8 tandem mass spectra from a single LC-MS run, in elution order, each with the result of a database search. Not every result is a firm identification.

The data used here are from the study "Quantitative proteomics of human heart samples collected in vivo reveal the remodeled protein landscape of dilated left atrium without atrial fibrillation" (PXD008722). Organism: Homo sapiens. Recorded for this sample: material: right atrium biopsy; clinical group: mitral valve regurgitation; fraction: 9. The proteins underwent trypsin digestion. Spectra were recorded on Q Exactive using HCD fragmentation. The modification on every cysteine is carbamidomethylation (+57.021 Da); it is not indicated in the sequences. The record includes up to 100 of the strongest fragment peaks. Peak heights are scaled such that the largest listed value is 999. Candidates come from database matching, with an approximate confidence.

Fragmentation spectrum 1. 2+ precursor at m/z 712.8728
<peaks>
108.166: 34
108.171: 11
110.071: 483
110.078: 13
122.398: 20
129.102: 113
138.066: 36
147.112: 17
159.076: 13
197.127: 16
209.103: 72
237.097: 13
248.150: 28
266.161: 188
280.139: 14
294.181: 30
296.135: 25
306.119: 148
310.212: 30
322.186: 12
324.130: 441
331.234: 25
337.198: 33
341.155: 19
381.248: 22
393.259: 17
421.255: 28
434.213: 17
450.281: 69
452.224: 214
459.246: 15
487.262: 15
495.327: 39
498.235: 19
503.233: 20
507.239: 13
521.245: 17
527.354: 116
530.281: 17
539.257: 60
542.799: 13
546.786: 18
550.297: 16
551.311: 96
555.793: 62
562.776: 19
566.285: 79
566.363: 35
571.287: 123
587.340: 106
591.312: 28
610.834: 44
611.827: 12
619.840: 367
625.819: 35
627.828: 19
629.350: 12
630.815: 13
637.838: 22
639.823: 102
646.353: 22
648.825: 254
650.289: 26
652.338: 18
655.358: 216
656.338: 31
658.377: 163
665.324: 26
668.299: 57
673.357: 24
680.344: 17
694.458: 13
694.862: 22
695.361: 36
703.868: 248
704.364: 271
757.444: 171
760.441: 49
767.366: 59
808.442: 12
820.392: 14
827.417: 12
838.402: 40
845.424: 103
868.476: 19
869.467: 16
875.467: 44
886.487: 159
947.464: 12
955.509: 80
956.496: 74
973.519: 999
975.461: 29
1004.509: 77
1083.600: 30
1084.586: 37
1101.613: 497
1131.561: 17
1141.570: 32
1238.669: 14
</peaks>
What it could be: {"DAHKSEVAHRFK": 0.99}
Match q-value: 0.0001
Ions assigned: imm. H (110.071), y1-H2O (129.102), y1 (147.112), a2 (159.076), internal-AH (209.103), internal-HK (266.161), y2 (294.181), a3 (296.135), b3-H2O (306.119), b3 (324.130), internal-AHK (337.198), b4-H2O (434.213), y3 (450.281), b4 (452.224), y8++ (487.262), b5-H2O (521.245), b5 (539.257), y9-NH3++ (542.799), y9++ (551.311), b10++ (566.285), y4 (587.340), y10-H2O++ (610.834), y10++ (619.840), b11-H2O++ (630.815), b11++ (639.823), y11-H2O++ (646.353), b6-H2O (650.289), y11++ (655.358), y5 (658.377), b6 (668.299), precursor-H2O++ (703.868), precursor-NH3++ (704.364), y6 (757.444), b7 (767.366), b8-H2O (820.392), b8 (838.402), y7-H2O (868.476), y7-NH3 (869.467), y7 (886.487), a9 (947.464), y8-H2O (955.509), y8-NH3 (956.496), y8 (973.519), b9 (975.461), y9-H2O (1083.600), y9-NH3 (1084.586), y9 (1101.613), b10 (1131.561), y10 (1238.669)

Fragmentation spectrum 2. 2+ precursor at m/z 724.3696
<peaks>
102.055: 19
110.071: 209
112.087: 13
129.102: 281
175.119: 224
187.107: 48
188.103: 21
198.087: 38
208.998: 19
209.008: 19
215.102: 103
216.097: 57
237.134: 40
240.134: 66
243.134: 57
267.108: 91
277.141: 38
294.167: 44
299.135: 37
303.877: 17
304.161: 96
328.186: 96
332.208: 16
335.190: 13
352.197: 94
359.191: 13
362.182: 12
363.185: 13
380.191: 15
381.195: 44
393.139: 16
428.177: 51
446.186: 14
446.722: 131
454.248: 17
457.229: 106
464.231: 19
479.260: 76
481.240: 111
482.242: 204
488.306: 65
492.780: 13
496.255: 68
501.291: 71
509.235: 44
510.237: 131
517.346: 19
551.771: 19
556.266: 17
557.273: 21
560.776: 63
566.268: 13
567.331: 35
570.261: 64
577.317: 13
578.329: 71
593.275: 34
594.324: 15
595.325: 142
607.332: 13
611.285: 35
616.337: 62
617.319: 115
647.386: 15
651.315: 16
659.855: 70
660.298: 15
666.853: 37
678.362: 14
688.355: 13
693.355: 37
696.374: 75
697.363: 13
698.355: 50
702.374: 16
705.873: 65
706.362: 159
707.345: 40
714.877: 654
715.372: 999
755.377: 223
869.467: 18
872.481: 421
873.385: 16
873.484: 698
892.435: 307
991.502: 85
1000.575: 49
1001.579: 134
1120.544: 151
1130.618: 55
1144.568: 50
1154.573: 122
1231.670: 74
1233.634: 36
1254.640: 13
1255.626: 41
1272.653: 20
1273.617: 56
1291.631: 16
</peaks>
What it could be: {"HRHLAQCLQER": 0.75, "another sequence or form": 0.25}
Ions assigned: imm. E (102.055), imm. H (110.071), imm. R-NH3 (112.087), y1 (175.119), b2-NH3 (277.141), b2 (294.167), y2 (304.161), b9 (1144.568), y9 (1154.573), b10 (1273.617)

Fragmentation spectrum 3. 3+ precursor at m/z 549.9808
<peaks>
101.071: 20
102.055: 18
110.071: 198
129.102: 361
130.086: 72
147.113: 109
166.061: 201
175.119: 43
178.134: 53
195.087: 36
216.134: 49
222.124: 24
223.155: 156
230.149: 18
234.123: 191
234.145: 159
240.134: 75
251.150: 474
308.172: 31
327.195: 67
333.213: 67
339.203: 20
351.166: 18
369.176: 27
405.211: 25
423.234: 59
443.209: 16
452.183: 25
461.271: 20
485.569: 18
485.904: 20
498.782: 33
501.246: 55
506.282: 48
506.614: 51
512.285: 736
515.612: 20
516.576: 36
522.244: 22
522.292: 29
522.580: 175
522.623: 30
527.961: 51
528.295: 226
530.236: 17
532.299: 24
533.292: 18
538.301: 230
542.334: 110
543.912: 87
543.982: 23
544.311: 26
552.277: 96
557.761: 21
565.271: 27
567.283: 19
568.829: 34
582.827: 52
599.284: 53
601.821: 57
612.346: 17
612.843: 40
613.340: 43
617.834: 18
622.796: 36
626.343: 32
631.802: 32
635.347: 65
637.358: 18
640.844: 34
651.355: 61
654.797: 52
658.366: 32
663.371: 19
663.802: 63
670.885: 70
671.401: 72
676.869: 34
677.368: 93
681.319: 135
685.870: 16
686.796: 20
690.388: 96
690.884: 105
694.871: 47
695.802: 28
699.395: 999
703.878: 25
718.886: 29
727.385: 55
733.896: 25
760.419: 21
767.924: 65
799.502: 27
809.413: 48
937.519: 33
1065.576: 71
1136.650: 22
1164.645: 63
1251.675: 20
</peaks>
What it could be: {"LHGGAEQRKPLQVSK": 0.99}
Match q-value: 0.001
Ions assigned: imm. Q (101.071), imm. E (102.055), imm. H (110.071), y1-H2O (129.102), y1-NH3 (130.086), y1 (147.113), y2-H2O (216.134), a2 (223.155), y2 (234.145), b2 (251.150), b3 (308.172), y3 (333.213), internal-PLQ (339.203), y4 (461.271), y14+++ (512.285), y9++ (542.334), precursor-H2O+++ (543.982), precursor-H2O+++ isotope (544.311), b6 (565.271), b12++ (658.366), y12++ (670.885), y6 (671.401), y13-H2O++ (690.388), y13-NH3++ (690.884), y13++ (699.395), y14++ (767.924), y7 (799.502)
Probable co-eluting peptide: EKEM[Oxidation]ASM[Oxidation]KEEFTR, charge 3, m/z 549.92; its peaks: y1 (175.119), y3 (423.234), y4 (552.277), y5 (681.319), y6 (809.413)

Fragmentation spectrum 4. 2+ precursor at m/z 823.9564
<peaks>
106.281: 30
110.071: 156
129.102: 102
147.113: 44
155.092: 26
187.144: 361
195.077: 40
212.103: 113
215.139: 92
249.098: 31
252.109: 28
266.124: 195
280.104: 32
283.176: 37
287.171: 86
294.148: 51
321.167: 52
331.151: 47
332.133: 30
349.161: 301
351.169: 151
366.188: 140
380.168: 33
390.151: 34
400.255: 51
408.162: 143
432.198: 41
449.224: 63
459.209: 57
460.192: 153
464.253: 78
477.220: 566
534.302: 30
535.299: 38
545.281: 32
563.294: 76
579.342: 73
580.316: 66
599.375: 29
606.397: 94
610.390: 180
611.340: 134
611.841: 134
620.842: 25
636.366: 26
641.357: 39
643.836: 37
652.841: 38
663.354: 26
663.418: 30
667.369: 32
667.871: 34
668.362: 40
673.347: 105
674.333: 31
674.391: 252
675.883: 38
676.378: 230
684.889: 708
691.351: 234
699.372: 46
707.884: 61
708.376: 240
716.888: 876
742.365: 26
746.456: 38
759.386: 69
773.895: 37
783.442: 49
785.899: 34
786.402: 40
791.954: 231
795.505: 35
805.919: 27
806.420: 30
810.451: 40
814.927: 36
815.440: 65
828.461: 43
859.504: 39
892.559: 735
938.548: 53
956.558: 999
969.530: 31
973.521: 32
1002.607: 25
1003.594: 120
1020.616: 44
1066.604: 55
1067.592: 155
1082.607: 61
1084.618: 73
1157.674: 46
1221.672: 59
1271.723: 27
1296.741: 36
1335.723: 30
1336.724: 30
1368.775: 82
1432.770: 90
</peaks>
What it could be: {"TIPNHQPGKPLLGM[Oxidation]K": 0.99}
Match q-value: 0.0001
Ions assigned: imm. H (110.071), y1-H2O (129.102), y1 (147.113), a2 (187.144), internal-PN (212.103), b2 (215.139), internal-NH (252.109), internal-HQ (266.124), internal-PGK (283.176), y3-CH4SO (287.171), y2 (294.148), internal-PNH (349.161), y3 (351.169), internal-NHQ (380.168), y4-CH4SO (400.255), y4 (464.253), internal-PNHQ (477.220), y10-NH3++ (534.302), a5 (535.299), b5-H2O (545.281), b5 (563.294), y11-CH4SO++ (579.342), internal-PGKPLL (606.397), y6-CH4SO (610.390), y11++ (611.340), y11++ isotope (611.841), y12-CH4SO++ (636.366), a6 (663.354), y12++ (668.362), y6 (674.391), y13-CH4SO++ (684.889), b6 (691.351), y13-NH3++ (708.376), y13++ (716.888), precursor-CH4SO++ (791.954), y8-CH4SO (795.505), precursor-NH3++ (815.440), y8 (859.504), y9-CH4SO (892.559), y9 (956.558), b9 (973.521), y10-CH4SO (1020.616), y10-NH3 (1067.592), y10 (1084.618), y11-CH4SO (1157.674), y11 (1221.672), y12-CH4SO (1271.723), b12 (1296.741), y12 (1335.723), b13-NH3 (1336.724), y13-CH4SO (1368.775), y13 (1432.770)

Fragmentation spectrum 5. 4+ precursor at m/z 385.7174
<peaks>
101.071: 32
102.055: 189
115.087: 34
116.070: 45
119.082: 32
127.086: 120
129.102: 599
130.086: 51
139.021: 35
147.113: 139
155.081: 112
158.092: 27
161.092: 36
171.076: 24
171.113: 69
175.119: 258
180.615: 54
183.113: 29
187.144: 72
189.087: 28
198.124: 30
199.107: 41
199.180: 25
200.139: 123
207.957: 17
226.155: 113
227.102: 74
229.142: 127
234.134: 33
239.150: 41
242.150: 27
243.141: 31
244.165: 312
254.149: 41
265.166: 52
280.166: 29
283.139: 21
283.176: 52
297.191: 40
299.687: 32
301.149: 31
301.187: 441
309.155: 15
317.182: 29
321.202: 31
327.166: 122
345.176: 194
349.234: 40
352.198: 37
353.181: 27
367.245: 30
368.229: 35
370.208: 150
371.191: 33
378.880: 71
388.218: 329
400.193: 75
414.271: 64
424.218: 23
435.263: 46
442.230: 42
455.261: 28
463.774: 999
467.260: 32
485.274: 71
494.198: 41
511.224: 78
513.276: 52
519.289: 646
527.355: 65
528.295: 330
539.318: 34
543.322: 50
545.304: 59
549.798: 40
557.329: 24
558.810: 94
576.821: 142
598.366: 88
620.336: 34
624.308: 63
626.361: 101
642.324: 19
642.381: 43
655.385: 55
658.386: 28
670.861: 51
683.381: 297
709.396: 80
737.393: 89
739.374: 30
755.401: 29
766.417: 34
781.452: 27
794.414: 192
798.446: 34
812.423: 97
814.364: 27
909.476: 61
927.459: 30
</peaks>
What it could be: {"AKTSPEGARDLLGPK": 0.99}
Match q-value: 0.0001
Ions assigned: imm. E (102.055), internal-GP-CO (127.086), y1-H2O (129.102), y1-NH3 (130.086), y1 (147.113), internal-GP (155.081), internal-TS-CO (161.092), internal-TS-H2O (171.076), internal-LG (171.113), b2-NH3 (183.113), internal-TS (189.087), internal-PE-CO (199.107), b2 (200.139), y2-H2O (226.155), internal-PE (227.102), b5-H2O++ (234.134), b5++ (243.141), y2 (244.165), b3-H2O (283.176), b3 (301.187), internal-KTS (317.182), b7-H2O++ (327.166), b4-H2O (370.208), b4-NH3 (371.191), b4 (388.218), internal-GARD (400.193), y4 (414.271), y8++ (435.263), y9-NH3++ (455.261), y9++ (463.774), b5-H2O (467.260), b5 (485.274), y10-H2O++ (519.289), y5 (527.355), y10++ (528.295), y11++ (576.821), b12++ (620.336), y6 (642.381), y13++ (670.861), y7-NH3 (781.452)

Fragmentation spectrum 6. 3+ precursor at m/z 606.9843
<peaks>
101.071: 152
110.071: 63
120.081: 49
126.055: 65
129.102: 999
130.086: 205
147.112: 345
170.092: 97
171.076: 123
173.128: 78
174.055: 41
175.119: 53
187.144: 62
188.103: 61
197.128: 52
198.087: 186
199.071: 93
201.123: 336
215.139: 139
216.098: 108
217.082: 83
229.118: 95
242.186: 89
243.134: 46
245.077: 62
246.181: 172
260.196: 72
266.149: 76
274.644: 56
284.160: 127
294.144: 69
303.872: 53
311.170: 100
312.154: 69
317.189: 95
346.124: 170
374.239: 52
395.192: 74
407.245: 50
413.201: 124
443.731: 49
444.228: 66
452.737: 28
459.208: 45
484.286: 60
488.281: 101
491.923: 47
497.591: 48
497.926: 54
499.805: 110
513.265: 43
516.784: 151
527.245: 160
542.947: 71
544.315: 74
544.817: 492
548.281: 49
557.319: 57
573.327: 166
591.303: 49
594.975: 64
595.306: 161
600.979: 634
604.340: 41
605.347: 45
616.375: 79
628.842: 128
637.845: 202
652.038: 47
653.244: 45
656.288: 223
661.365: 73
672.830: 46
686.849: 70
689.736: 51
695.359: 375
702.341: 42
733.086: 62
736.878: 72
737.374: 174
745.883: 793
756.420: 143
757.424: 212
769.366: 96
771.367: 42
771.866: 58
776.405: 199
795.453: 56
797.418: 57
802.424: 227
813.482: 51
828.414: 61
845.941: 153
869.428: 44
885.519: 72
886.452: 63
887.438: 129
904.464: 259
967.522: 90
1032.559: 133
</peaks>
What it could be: {"QSITDELKQCKNNLK": 0.99}
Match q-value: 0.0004
Ions assigned: a1 (101.071), y1-H2O (129.102), y1-NH3 (130.086), y1 (147.112), internal-SI-CO (173.128), internal-IT-CO (187.144), a2 (188.103), internal-IT-H2O (197.128), b2-H2O (198.087), b2-NH3 (199.071), internal-SI (201.123), internal-IT (215.139), b2 (216.098), internal-TD (217.082), y2-H2O (242.186), internal-EL (243.134), internal-DE (245.077), y2 (260.196), b3-H2O (311.170), b3-NH3 (312.154), internal-TDE (346.124), y3 (374.239), b4-NH3 (413.201), y7++ (452.737), internal-ITDE (459.208), y4 (488.281), y12+++ (497.591), y12+++ isotope (497.926), b9-H2O++ (513.265), y8++ (516.784), b5-H2O (527.245), y9++ (573.327), precursor-H2O+++ (600.979), y5 (616.375), y10-H2O++ (628.842), y10++ (637.845), b6-H2O (656.288), y11-NH3++ (686.849), y11++ (695.359), y12-H2O++ (736.878), y12-NH3++ (737.374), y12++ (745.883), b7-H2O (769.366), b13-H2O++ (771.367), b13-NH3++ (771.866), y6 (776.405), y13++ (802.424), y14++ (845.941), y7-NH3 (887.438), y7 (904.464), y8 (1032.559)

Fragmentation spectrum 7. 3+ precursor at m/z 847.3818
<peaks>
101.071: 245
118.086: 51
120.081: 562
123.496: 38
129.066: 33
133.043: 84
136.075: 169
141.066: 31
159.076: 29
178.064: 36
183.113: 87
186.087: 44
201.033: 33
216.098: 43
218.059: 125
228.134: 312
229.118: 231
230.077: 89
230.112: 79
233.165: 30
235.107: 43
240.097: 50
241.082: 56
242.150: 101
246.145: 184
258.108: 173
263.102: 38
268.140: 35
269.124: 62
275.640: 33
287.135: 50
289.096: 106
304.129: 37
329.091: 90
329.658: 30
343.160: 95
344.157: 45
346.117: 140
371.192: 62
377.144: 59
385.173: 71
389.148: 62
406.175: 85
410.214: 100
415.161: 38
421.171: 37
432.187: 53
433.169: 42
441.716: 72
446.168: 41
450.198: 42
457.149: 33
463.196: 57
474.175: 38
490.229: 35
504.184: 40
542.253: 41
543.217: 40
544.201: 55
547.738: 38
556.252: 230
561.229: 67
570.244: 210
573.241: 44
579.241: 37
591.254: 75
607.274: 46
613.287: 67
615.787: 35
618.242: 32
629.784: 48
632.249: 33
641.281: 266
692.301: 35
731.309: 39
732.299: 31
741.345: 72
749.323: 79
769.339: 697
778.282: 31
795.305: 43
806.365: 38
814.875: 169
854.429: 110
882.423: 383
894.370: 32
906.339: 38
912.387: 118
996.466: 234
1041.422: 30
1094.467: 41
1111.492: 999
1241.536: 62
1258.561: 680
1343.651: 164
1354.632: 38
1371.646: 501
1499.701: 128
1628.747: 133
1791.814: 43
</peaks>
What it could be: {"[Gln->pyro-Glu]-QRAACAQLNDFLQEYGTQGCQV": 0.99}
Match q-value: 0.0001
Ions assigned: imm. Q (101.071), y1 (118.086), imm. F (120.081), imm. C(cam) (133.043), imm. Y (136.075), internal-GT-H2O (141.066), internal-GT (159.076), internal-QG (186.087), internal-GC (218.059), y2-H2O (228.134), y2-NH3 (229.118), internal-ND (230.077), internal-TQ (230.112), internal-DF-CO (235.107), internal-QE-H2O (240.097), internal-QL (242.150), y2 (246.145), internal-QE (258.108), internal-DF (263.102), b2 (268.140), internal-GTQ-H2O (269.124), internal-GTQ (287.135), internal-CQ (289.096), internal-LND (343.160), internal-GTQG (344.157), internal-QGC (346.117), internal-LQE (371.192), internal-NDF (377.144), b7++ (385.173), y3-NH3 (389.148), y3 (406.175), b4 (410.214), internal-QEY (421.171), b8++ (441.716), y4-NH3 (446.168), internal-YGTQ (450.198), y4 (463.196), internal-QGCQ (474.175), internal-LNDF (490.229), a5 (542.253), b10-NH3++ (547.738), b10++ (556.252), b5 (570.244), y5 (591.254), a6 (613.287), b11++ (629.784), b6 (641.281), y6 (692.301), y7-H2O (731.309), y7-NH3 (732.299), b13-H2O++ (741.345), y7 (749.323), b7 (769.339), b14-NH3++ (806.365), b14++ (814.875), a8 (854.429), b8 (882.423), y8-H2O (894.370), y8 (912.387), b9 (996.466), y9 (1041.422), b10-NH3 (1094.467), b10 (1111.492), b11-NH3 (1241.536), b11 (1258.561), a12 (1343.651), b12 (1371.646), b13 (1499.701), b14 (1628.747), b15 (1791.814)

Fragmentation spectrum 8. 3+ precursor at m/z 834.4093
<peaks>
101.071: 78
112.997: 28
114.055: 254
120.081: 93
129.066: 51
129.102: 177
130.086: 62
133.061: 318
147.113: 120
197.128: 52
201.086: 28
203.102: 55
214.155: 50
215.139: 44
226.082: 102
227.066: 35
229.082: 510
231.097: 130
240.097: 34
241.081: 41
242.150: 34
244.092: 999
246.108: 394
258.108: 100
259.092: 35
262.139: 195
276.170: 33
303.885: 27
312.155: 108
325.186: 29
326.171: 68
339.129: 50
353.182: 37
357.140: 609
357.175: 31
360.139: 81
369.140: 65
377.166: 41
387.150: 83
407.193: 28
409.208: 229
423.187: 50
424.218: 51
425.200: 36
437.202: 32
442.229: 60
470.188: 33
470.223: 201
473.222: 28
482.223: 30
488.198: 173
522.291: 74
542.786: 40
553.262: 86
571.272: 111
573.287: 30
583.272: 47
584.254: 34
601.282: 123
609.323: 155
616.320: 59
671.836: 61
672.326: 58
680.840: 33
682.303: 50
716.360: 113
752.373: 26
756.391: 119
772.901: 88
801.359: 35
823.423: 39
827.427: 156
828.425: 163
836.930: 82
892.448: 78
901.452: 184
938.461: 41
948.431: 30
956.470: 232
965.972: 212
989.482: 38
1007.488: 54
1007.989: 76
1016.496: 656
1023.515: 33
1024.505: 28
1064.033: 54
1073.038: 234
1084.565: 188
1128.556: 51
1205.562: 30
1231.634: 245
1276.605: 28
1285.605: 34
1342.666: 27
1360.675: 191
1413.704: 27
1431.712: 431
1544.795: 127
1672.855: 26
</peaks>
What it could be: {"[Acetyl]-ADQLTEEQIAEFKEAFSLFDK": 0.99}
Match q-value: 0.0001
Ions assigned: imm. Q (101.071), b1 (114.055), imm. F (120.081), y1-H2O (129.102), y1-NH3 (130.086), y1 (147.113), internal-LT-H2O (197.128), a2 (201.086), internal-TE-CO (203.102), internal-QL-CO (214.155), internal-LT (215.139), b2 (229.082), internal-TE (231.097), internal-EQ-H2O (240.097), internal-EE-H2O (241.081), internal-QL (242.150), internal-DQ (244.092), internal-EQ (258.108), internal-EE (259.092), y2 (262.139), internal-FK (276.170), b3-H2O (339.129), b3 (357.140), internal-DQL (357.175), internal-TEE (360.139), internal-EEQ-H2O (369.140), internal-EEQ (387.150), y3 (409.208), a4 (442.229), b4 (470.223), internal-LTEE (473.222), internal-TEEQ (488.198), y4 (522.291), y9++ (542.786), b5-H2O (553.262), b5 (571.272), y5 (609.323), y10++ (616.320), y11-H2O++ (671.836), y11-NH3++ (672.326), y11++ (680.840), b6-H2O (682.303), y12++ (716.360), y6 (756.391), y13++ (772.901), y7 (827.427), y14-NH3++ (828.425), y14++ (836.930), y15-H2O++ (892.448), y15++ (901.452), y8-H2O (938.461), y8 (956.470), y16++ (965.972), y17-H2O++ (1007.488), y17-NH3++ (1007.989), y17++ (1016.496), y18-H2O++ (1064.033), y18++ (1073.038), y9 (1084.565), y19-NH3++ (1128.556), y10 (1231.634), y11-H2O (1342.666), y11 (1360.675), y12-H2O (1413.704), y12 (1431.712), y13 (1544.795), y14 (1672.855)